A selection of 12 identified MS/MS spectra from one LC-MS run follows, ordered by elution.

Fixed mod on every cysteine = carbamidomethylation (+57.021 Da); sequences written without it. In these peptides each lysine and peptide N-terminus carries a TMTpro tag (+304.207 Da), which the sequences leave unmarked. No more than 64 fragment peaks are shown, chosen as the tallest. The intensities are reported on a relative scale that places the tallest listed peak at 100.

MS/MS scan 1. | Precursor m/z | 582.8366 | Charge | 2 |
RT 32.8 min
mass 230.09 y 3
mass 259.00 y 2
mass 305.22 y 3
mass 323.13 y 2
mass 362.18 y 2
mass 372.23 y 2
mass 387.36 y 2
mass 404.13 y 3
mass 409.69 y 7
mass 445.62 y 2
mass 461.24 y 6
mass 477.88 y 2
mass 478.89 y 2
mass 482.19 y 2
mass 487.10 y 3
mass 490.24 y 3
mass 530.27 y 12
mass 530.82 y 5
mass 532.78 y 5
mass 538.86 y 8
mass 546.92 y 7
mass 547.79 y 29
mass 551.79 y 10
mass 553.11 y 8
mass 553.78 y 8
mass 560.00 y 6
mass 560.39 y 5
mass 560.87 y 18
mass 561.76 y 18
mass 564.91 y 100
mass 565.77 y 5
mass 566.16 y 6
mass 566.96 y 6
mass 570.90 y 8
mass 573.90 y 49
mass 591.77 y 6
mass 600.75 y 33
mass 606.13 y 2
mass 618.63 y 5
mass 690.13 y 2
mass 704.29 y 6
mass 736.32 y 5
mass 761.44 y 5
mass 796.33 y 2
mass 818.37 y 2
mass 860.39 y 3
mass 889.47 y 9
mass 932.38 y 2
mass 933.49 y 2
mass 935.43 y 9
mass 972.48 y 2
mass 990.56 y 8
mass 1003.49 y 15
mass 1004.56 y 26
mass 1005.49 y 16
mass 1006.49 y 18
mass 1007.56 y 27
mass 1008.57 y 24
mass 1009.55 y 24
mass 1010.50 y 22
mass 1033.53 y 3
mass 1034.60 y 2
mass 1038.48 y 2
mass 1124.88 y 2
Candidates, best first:
* GVQTAGATR - 0.90
PTMs: only the fixed ones; Mass error: +0.3 ppm; Bonds covered: 6 of 8; Source protein: Secreted subtilisin-like protease (KY5_1731, A0A291Q4X0); Organism: Streptomyces formicae; Order not fixed by the main ion series: Q3-A5
Fragment assignments:
573.90 precursor-H2O++
889.47 b7
990.56 b8
704.29 y7
461.24 b2
761.44 b5
404.13 y4
818.37 b6
362.18 b1
972.48 b8-H2O

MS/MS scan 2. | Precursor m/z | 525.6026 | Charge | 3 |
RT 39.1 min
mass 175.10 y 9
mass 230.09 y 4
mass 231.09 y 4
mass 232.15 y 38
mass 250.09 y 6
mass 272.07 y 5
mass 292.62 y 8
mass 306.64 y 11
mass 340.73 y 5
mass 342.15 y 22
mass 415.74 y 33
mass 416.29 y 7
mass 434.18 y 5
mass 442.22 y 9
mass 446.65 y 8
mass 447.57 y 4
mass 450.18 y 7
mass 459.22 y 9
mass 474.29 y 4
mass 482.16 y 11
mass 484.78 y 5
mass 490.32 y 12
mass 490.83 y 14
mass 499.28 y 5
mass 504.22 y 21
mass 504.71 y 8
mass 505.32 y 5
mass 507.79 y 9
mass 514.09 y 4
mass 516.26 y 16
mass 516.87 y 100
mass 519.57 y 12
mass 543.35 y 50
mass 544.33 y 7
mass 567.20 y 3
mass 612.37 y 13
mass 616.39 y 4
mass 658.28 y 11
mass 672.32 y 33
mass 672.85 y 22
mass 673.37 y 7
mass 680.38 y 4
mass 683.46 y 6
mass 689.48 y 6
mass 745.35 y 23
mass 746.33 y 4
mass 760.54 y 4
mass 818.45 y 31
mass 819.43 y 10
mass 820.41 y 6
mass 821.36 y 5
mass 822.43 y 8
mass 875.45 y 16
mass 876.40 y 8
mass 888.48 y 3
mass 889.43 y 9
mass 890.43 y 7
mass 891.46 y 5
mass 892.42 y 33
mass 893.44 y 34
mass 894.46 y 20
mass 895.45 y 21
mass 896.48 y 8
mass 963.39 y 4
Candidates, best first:
* HGLAM(+15.99)SDPVDGR - 0.99
PTMs: oxidation on M5; Mass error: +1.0 ppm; Bonds covered: 9 of 11; Source protein: Putative oxidoreductase (Putative secreted protein) (KY5_7082, A0A291QJV4); Organism: Streptomyces formicae; Order not fixed by the main ion series: P8-D10
Fragment assignments:
516.87 b7++
543.35 y5
232.15 y2
672.32 b10++
892.42 y8
415.74 b5++
745.35 y7
342.15 b4++
612.37 b3
519.57 precursor-H2O+++
306.64 b3++
482.16 y9++
658.28 y6
442.22 b1
459.22 b6++
507.79 b7-H2O++
175.10 y1
446.65 y8++
544.33 y5 iso1
683.46 b4
499.28 b2
963.39 y9
746.33 y7 iso1
567.20 y11++

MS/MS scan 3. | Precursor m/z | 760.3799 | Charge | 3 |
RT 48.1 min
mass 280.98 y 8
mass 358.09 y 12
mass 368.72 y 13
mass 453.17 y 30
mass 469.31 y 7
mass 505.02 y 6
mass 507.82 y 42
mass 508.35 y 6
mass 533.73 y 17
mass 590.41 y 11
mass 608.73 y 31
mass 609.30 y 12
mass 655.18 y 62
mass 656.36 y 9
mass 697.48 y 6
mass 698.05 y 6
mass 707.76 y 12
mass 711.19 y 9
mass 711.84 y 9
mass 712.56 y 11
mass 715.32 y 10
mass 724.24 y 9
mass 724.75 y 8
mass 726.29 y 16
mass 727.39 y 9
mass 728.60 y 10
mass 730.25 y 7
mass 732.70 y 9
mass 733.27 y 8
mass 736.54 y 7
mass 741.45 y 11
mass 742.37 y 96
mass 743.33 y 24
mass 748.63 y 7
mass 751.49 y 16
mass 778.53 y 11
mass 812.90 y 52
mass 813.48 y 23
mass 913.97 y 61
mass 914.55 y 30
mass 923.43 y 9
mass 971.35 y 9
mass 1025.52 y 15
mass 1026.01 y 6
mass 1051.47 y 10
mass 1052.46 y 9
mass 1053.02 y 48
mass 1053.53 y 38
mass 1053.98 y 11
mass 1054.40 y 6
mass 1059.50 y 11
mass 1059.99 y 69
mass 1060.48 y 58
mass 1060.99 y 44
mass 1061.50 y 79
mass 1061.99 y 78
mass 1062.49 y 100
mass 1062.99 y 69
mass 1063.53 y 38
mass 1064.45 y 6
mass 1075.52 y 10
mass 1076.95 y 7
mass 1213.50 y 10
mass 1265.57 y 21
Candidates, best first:
* AEIENSDSDYDREK - 0.90
PTMs: only the fixed ones; Mass error: -1.4 ppm; Bonds covered: 4 of 13; Order not fixed by the main ion series: A1-D7, S8-D9, R12-K14
Fragment assignments:
507.82 y5++
608.73 y7++
1265.57 b9
368.72 y3++
590.41 a3
715.32 b10++
736.54 y3

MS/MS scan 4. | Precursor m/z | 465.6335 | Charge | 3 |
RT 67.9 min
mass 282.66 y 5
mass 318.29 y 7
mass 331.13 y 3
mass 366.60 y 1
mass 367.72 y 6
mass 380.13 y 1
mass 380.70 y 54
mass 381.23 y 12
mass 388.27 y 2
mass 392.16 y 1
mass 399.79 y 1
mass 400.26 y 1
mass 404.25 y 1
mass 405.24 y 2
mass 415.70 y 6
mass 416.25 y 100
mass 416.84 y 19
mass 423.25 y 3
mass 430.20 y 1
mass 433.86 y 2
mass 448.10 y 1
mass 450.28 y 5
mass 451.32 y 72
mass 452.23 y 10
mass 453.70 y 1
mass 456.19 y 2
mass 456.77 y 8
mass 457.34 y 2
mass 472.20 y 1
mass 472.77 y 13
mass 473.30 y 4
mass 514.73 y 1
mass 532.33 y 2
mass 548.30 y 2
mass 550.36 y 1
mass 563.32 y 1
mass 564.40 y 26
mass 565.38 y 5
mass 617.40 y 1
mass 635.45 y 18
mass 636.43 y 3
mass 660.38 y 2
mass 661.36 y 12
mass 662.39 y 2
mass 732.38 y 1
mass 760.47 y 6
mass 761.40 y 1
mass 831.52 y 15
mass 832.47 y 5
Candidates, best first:
* DQIVALK - 0.99
PTMs: only the fixed ones; Mass error: -0.2 ppm; Bonds covered: 4 of 6; Source protein: AAA ATPase forming ring-shaped complexes (arc, A0A291Q4L0); Organism: Streptomyces formicae; Order not fixed by the main ion series: D1-I3
Fragment assignments:
416.25 b5++
451.32 y1
380.70 b4++
564.40 y2
635.45 y3
831.52 b5
472.77 b6++
661.36 b3
452.23 y1 iso1
318.29 y3++
760.47 b4
367.72 y4++
282.66 y2++
832.47 b5 iso1
565.38 y2 iso1
636.43 y3 iso1
662.39 b3 iso1
761.40 b4 iso1

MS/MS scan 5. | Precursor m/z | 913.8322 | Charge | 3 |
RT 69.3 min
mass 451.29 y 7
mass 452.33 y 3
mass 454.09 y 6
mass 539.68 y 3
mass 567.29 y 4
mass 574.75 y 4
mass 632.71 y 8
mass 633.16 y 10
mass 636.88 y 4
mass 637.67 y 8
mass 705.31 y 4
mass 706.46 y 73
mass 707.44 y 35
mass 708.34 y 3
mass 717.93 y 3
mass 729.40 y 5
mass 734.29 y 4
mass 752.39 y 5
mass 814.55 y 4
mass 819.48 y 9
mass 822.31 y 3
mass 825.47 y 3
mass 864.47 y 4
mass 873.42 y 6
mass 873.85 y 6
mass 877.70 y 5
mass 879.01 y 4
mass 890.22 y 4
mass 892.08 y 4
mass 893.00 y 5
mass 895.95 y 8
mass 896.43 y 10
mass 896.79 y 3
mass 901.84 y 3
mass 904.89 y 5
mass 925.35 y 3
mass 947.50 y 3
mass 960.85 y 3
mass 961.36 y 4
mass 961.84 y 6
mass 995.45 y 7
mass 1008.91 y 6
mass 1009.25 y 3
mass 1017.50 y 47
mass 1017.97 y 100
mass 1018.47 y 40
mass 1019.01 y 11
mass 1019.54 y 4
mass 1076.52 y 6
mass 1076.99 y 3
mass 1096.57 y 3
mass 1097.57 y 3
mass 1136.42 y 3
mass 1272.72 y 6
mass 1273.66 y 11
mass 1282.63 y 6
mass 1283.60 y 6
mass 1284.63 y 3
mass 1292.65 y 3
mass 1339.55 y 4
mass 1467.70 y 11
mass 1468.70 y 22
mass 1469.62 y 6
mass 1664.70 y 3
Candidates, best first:
* QGVGDYATSVGQPVEQLPSAK - 0.99
PTMs: only the fixed ones; Mass error: +0.4 ppm; Bonds covered: 9 of 20; Source protein: Branched-chain amino acid ABC transporter, amino acid-binding protein (KY5_1964, A0A291Q5U5); Organism: Streptomyces formicae; Order not fixed by the main ion series: Q1-A7, S9-V10, P13-E15, P18-A20
Fragment assignments:
1017.97 b17++
706.46 y4
707.44 y4 iso1
1467.70 b12
633.16 b10-H2O++ or b10-NH3++
896.43 a6
819.48 y5
995.45 b7
451.29 y1
1272.72 y9
1282.63 b10
729.40 y11++
636.88 y9++
1339.55 b11
1096.57 b8
1097.57 b8 iso1
947.50 y6

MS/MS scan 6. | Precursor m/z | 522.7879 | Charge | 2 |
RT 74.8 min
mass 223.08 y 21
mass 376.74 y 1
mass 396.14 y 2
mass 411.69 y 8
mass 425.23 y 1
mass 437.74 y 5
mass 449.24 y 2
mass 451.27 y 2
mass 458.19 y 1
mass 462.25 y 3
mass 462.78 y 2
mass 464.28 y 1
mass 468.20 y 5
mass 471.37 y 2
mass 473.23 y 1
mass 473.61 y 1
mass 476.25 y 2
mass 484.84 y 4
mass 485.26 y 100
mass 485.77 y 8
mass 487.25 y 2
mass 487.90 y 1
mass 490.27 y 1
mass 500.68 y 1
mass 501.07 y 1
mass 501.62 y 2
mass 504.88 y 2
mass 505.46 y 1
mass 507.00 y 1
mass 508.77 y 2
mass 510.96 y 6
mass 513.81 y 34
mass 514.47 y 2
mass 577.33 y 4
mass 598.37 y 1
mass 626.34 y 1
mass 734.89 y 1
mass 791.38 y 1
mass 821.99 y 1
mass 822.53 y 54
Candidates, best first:
* YTGPVFG - 0.90
PTMs: only the fixed ones; Mass error: +0.0 ppm; Bonds covered: 2 of 6; Order not fixed by the main ion series: T2-V5, F6-G7
Fragment assignments:
822.53 b5
513.81 precursor-H2O++
223.08 y2
468.20 b1
577.33 y6

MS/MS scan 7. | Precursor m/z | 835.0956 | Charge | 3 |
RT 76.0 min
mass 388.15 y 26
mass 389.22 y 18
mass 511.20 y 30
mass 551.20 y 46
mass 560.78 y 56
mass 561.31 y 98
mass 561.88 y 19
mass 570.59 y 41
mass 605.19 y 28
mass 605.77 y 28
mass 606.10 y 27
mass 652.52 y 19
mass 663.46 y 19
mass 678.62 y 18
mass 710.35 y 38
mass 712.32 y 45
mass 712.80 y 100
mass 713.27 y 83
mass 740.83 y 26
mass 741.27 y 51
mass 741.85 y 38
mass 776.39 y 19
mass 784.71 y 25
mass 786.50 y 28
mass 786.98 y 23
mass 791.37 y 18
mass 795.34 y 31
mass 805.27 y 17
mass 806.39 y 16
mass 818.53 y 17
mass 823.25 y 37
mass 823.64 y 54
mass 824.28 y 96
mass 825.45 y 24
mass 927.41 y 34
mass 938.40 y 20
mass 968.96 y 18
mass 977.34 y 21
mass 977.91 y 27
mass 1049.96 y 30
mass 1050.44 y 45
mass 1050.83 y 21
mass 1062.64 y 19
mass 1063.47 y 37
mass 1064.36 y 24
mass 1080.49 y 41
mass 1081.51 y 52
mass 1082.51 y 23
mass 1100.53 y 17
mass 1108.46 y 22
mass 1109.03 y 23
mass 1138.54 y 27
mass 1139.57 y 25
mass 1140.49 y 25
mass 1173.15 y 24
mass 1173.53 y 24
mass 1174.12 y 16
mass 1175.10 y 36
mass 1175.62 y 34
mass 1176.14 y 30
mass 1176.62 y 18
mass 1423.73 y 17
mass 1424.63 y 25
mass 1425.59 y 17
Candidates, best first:
* VQDGSFTVADVGSLNGTYVNR - 0.90
PTMs: only the fixed ones; Mass error: -1.0 ppm; Bonds covered: 12 of 20; Source protein: FHA domain-containing protein (KY5_1113c, A0A291Q319); Organism: Streptomyces formicae; Order not fixed by the main ion series: Q2-S5, T7-V8, A9-V11, N15-G16, N20-R21
Fragment assignments:
712.80 b11++
823.64 y7
741.27 b12++
551.20 y4
1050.44 y20++
1080.49 y10
1138.54 b8
388.15 y3
784.71 b13++
1108.46 b19++
977.34 b17++ or y19-H2O++
938.40 b6
652.52 y5
791.37 b5
805.27 y7-H2O
1423.73 b11

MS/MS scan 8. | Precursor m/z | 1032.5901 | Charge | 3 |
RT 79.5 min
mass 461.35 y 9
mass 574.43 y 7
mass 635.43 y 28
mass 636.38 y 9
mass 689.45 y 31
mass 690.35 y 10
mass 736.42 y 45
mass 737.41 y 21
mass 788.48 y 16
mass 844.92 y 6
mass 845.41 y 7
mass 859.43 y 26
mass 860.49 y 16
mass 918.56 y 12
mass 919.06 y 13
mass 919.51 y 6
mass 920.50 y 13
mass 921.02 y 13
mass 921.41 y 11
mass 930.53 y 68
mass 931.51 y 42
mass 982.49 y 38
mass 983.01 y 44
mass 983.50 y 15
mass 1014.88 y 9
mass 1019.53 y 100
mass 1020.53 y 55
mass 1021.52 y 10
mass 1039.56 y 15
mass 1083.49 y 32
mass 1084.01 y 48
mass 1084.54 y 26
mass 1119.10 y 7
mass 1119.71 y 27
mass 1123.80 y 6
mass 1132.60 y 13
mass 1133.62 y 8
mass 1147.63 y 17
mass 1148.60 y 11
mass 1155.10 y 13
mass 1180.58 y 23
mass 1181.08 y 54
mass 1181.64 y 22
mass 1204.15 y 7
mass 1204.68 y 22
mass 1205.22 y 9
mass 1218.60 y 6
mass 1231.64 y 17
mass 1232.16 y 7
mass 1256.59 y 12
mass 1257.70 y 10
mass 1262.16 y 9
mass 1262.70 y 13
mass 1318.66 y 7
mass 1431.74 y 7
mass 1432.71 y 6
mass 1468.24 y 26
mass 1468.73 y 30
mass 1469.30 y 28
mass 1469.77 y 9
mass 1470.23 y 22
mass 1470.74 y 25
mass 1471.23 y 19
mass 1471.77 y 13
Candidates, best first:
* GVIDVAAPGGDKFQIPADTPSK - 0.99
PTMs: only the fixed ones; Mass error: +0.0 ppm; Bonds covered: 13 of 21; Source protein: Secreted subtilisin-like protease (KY5_1731, A0A291Q4X0); Organism: Streptomyces formicae; Order not fixed by the main ion series: G1-V2, P8-D11, P16-D18, P20-K22
Fragment assignments:
1019.53 y7
930.53 b7
1020.53 y7 iso1
1181.08 b18++
1084.01 y15++
736.42 y4
983.01 b14++
931.51 b7 iso1
689.45 b4
635.43 y3
859.43 b6
737.41 y4 iso1
1231.64 b19++
860.49 b6 iso1
788.48 b5
1039.56 b15++
921.02 y11++
1155.10 y17++
1132.60 y8
1256.59 b11
918.56 b13++
690.35 b4 iso1
1257.70 b11 iso1
461.35 b2
1262.16 y19++
636.38 y3 iso1
1133.62 y8 iso1
1318.66 y20++
574.43 b3
1204.15 y18++
845.41 b12++
1119.10 y16++

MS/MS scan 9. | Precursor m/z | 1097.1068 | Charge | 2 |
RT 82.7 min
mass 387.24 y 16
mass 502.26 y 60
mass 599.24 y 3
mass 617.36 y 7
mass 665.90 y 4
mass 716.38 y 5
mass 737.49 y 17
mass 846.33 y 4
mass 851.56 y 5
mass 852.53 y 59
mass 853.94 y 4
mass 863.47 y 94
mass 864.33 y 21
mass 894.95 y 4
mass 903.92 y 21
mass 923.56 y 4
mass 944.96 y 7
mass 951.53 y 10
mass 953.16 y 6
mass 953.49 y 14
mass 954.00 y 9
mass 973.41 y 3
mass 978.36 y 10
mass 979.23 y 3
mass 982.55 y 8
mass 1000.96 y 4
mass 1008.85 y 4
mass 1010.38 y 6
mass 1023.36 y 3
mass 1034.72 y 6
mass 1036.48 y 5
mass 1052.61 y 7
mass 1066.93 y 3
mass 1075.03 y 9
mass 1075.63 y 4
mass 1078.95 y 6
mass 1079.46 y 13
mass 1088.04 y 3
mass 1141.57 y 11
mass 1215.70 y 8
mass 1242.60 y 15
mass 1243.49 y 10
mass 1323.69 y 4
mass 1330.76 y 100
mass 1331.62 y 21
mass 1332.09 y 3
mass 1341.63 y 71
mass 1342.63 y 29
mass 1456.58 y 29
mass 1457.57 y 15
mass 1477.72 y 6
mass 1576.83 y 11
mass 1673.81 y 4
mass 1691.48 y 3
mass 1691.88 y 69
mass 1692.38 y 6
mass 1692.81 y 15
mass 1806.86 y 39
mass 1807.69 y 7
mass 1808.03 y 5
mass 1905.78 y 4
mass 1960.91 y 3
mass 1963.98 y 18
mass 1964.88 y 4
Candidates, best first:
* KDVTYDFVDDVIR - 0.99
PTMs: only the fixed ones; Mass error: +0.7 ppm; Bonds covered: 11 of 12; Source protein: beta-N-acetylhexosaminidase (KY5_2925c, A0A291Q8Z3); Organism: Streptomyces formicae; Order not fixed by the main ion series: I12-R13
Fragment assignments:
1330.76 b6
863.47 y7
1341.63 y11
1691.88 b9
502.26 y4
852.53 b2
1806.86 b10
1456.58 y12
1342.63 y11 iso1
1331.62 b6 iso1
903.92 b10++
864.33 y7 iso1
737.49 b1
387.24 y3
1457.57 y12 iso1
1242.60 y10
953.49 b11++
1576.83 b8
1141.57 y9
978.36 y8
1243.49 y10 iso1
951.53 b3
1215.70 b5
1052.61 b4
617.36 y5
1807.69 b10 iso1
1034.72 b4-H2O
1477.72 b7
716.38 y6
923.56 a3
1673.81 b9-H2O
1323.69 y11-H2O
665.90 b6++
979.23 y8 iso1
599.24 y5-H2O
1088.04 precursor-H2O++

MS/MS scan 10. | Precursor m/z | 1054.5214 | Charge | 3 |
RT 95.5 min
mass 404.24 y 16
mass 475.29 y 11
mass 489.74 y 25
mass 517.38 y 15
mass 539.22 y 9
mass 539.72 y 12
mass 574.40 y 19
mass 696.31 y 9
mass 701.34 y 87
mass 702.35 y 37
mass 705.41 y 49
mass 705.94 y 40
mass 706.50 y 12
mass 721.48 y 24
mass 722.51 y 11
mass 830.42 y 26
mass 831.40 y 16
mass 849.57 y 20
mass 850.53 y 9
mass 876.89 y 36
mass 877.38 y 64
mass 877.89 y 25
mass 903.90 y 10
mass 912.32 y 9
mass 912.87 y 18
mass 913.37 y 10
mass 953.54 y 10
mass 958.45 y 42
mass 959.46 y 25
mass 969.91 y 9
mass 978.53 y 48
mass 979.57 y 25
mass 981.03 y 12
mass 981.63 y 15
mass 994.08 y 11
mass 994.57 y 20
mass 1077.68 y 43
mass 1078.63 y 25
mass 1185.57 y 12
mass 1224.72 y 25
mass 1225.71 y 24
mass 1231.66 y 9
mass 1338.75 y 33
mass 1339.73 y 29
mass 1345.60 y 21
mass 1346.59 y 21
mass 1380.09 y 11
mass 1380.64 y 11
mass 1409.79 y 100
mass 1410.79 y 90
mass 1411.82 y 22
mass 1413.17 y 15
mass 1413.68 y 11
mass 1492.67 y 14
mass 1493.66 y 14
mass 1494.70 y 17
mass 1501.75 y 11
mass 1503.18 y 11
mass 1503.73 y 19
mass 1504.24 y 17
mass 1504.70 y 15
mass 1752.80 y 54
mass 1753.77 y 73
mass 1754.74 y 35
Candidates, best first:
* VIGFQEVFNAPYFCQVQEPEHYR - 0.99
PTMs: only the fixed ones; Mass error: +0.7 ppm; Bonds covered: 19 of 22; Source protein: N-carbamoylputrescine amidase / Omega amidase (Nit2-like protein) (KY5_6701, A0A291QJ17); Organism: Streptomyces formicae; Order not fixed by the main ion series: P11-Y12, Q15-V16, P19-E20
Fragment assignments:
1409.79 b10
1410.79 b10 iso1
701.34 y5
1753.77 y13 iso1
877.38 y13++
1752.80 y13
705.41 b10++
978.53 b6
1077.68 b7
958.45 y7
702.35 y5 iso1
1338.75 b9
1339.73 b9 iso1
830.42 y6
979.57 b6 iso1
1224.72 b8
1078.63 b7 iso1
959.46 y7 iso1
721.48 b4
1225.71 b8 iso1
1345.60 y10
1346.59 y10 iso1
849.57 b5
574.40 b3
912.87 y14++
1494.70 b22++
831.40 y6 iso1
404.24 b1
517.38 b2
1413.17 b21++
1492.67 y11
1185.57 y9
475.29 y3
1380.09 y22++
722.51 b4 iso1
850.53 b5 iso1
969.91 y15++

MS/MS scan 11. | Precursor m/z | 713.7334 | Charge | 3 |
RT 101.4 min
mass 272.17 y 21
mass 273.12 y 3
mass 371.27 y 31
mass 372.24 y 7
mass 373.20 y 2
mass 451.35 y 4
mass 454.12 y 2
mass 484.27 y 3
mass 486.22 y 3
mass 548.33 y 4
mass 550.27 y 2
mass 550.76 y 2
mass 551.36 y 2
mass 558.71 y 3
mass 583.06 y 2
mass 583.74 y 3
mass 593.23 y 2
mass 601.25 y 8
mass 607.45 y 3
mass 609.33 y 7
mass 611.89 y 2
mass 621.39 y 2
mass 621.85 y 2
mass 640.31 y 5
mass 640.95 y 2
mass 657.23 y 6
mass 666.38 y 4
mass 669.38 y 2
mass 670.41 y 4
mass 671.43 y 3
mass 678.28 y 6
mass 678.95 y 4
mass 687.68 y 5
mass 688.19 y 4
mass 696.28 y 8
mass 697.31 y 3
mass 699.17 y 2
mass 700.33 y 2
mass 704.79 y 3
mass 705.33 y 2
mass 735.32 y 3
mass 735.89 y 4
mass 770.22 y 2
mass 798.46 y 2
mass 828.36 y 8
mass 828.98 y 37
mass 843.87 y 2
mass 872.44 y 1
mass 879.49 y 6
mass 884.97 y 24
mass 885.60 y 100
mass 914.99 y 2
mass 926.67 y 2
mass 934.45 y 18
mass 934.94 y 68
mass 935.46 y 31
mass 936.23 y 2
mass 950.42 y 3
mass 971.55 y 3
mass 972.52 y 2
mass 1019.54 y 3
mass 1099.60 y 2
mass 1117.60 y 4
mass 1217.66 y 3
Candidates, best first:
* DPAGNLVELQQWLVPR - 0.90
PTMs: only the fixed ones; Mass error: -1.2 ppm; Bonds covered: 6 of 15; Source protein: Putative lyase (KY5_8116, A0A291QNL3); Organism: Streptomyces formicae; Order not fixed by the main ion series: D1-V7, E8-L9, P15-R16
Fragment assignments:
934.94 b14++
371.27 y3
884.97 b13++
272.17 y2
372.24 y3 iso1
670.41 y5
607.45 b9++
484.27 y4
971.55 b7
972.52 b7 iso1

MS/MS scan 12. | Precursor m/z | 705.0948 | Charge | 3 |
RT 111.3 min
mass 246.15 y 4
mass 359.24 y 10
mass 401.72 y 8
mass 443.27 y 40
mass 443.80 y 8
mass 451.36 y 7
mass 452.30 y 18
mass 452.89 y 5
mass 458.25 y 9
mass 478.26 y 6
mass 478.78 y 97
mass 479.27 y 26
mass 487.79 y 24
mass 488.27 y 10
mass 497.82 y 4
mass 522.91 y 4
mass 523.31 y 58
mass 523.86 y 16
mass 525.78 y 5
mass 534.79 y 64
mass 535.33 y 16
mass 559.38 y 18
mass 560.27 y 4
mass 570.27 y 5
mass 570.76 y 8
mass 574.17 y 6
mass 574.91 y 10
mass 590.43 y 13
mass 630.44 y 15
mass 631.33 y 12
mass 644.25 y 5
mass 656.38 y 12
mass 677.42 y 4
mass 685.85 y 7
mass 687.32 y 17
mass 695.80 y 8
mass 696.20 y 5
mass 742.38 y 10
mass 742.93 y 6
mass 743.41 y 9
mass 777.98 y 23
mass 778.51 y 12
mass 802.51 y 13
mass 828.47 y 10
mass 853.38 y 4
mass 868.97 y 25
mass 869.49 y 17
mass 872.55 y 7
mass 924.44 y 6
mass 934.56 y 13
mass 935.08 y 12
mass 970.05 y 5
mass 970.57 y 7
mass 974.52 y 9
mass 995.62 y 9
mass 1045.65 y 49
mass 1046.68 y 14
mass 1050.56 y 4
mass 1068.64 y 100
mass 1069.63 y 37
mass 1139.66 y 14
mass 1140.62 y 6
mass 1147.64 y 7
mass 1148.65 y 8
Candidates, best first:
* VWLVTAAPVEIATVIAR - 0.99
PTMs: only the fixed ones; Mass error: -0.3 ppm; Bonds covered: 13 of 16; Source protein: Phosphoserine phosphatase (KY5_4537c, A0A291QDM8); Organism: Streptomyces formicae; Order not fixed by the main ion series: V1-W2, L3-V4, P8-V9
Fragment assignments:
1068.64 y10
534.79 y10++
523.31 b7++
1045.65 b7
1069.63 y10 iso1
487.79 b6++
777.98 b12++
559.38 y5
452.30 b5++
630.44 y6
1139.66 y11
1046.68 b7 iso1
934.56 b15++
590.43 b2
802.51 b4
656.38 y13++
359.24 y3
742.38 b11++
828.47 b13++
458.25 y4
974.52 b6
685.85 b10++
872.55 y8
1140.62 y11 iso1
970.05 b16++
570.27 y11++
246.15 y2
560.27 y5 iso1

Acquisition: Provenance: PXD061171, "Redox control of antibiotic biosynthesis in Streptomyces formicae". The sample is from Streptomyces formicae. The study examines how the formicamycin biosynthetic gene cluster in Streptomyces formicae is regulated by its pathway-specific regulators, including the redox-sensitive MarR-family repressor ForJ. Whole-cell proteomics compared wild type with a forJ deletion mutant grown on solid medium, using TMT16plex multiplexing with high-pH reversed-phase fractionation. Sample conditions: material: whole-cell biomass; medium: SFM agar; time: 5 days growth. For digestion, trypsin was used. Fragmentation by CID; spectra measured on Orbitrap Eclipse. Fragments were measured at unit resolution, so match them within 0.5 m/z.